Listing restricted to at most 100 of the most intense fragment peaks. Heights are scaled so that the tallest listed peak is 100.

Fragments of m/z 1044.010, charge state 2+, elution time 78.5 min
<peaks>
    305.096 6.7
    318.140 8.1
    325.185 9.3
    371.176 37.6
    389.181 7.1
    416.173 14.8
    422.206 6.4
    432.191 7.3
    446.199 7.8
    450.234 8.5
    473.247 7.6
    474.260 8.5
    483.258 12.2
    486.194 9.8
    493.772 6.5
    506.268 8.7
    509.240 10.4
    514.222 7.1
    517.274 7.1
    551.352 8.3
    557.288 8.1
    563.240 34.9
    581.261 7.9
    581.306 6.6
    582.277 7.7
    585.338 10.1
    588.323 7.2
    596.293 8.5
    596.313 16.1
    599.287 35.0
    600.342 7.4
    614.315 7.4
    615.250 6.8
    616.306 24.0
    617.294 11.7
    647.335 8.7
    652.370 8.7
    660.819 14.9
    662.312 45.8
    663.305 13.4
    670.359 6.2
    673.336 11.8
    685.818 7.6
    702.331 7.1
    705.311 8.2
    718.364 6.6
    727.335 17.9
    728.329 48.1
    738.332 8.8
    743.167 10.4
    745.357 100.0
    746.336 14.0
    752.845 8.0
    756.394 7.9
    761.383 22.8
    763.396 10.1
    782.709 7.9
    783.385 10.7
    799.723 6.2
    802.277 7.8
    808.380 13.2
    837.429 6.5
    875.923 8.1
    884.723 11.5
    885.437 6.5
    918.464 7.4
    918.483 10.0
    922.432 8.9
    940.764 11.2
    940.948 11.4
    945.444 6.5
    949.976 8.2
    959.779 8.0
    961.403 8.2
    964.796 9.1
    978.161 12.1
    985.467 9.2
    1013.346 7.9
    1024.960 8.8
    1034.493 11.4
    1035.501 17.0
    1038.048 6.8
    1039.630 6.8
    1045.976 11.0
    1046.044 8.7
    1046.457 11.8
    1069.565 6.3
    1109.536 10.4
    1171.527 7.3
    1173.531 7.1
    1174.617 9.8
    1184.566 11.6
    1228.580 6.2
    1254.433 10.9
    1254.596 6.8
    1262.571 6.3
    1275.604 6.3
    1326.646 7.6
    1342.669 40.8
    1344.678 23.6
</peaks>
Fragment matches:
b4-H2O 371.18
b4 389.18
y4 416.17
b5-NH3 486.19
y11-NH3 2+ 557.29
y5 563.24
b6-NH3 599.29
y12-H2O 2+ 614.32
b6 616.31
y6 662.31
b7-H2O 727.34
b7-NH3 728.33
b7 745.36
y7 761.38
y18 2+ 949.98
precursor-NH3 2+ 1035.50
y12-NH3 1228.58
b13 1326.65
y13 1342.67
What it could be:
#1 GMSLNLEPDNVGVVVFGN(-nh3)DK - less likely, 30%

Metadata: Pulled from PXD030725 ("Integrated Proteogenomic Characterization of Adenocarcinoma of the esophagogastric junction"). The sample is from Homo sapiens. Experimental condition: material: esophagogastric junction tissue. Digestion was done with trypsin. Source instrument: autoflex.